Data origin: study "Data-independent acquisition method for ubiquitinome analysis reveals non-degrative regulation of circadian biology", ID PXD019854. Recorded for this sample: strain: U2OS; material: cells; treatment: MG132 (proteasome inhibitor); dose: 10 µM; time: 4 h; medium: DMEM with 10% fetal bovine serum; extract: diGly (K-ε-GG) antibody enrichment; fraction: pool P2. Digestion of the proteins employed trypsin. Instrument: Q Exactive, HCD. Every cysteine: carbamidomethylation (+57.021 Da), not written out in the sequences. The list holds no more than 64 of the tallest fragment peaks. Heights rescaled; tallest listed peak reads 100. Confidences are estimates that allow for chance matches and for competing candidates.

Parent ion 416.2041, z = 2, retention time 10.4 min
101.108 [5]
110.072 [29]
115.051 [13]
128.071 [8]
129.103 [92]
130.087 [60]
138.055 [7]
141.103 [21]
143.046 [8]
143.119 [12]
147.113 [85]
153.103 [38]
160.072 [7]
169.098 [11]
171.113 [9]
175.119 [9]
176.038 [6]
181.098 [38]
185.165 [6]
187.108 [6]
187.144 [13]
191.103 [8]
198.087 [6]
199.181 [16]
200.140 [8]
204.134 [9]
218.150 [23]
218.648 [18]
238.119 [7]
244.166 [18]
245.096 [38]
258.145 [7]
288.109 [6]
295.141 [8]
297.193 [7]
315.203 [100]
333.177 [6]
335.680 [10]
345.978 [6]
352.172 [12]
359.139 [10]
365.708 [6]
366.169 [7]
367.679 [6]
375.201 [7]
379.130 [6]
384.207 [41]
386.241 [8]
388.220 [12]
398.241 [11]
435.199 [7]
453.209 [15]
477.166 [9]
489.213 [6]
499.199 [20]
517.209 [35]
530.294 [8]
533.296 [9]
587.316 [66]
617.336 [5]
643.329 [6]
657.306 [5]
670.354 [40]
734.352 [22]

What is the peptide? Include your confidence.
{"PM(+15.99)GGSAPAK": "90%"}

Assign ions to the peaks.
* 315.203 = y3
* 129.103 = y1-18
* 147.113 = y1
* 587.316 = y7
* 130.087 = y1-17
* 384.207 = p-64^2
* 670.354 = y8-64
* 181.098 = b2-64
* 245.096 = b2
* 517.209 = b6
* 218.150 = y2
* 734.352 = y8
* 141.103 = internal AP-28
* 499.199 = b6-18
* 453.209 = b6-64
* 115.051 = internal GG
* 169.098 = internal AP
* 335.680 = y8-64^2
* 359.139 = b4
* 386.241 = y4
* 530.294 = y6
* 295.141 = b4-64
* 200.140 = y2-18
* 297.193 = y3-18
* 238.119 = b3-64
* 367.679 = y8^2
* 489.213 = a6
* 101.108 = immonium K

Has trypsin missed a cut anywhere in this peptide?
Zero.

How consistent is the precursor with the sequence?
Error in ppm: -2.4 (calculated m/z 416.2051).

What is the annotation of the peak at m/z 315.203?
m/z 315.203: y3, the last 3 residues (PAK), charge 1+.